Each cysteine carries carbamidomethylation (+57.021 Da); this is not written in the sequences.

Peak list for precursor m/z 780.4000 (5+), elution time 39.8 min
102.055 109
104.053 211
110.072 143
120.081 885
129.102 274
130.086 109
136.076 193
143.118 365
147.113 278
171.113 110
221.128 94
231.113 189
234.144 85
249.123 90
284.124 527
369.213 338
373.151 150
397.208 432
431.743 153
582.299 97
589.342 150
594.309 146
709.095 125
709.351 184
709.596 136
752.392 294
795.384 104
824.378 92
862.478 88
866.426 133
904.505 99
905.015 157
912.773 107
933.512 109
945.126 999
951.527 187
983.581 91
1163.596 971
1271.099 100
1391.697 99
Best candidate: IHLISTQSAIPYALRVELEDWNGRTSTADYAMFK at M+1 - 60%
Ions assigned:
mz,ion
102.055,immonium E
104.053,immonium M
110.072,immonium H
120.081,immonium F
129.102,y_1-18
130.086,y_1-17
136.076,immonium Y
147.113,y_1
369.213,internal SAIP
431.743,b_8-18^2+
824.378,y_14^2+
862.478,b_8-18
912.773,y_23^3+
933.512,b_9-18
945.126,y_24^3+
951.527,b_9

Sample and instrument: Sample species: Homo sapiens. Enzyme: trypsin. How were the ions fragmented? By HCD.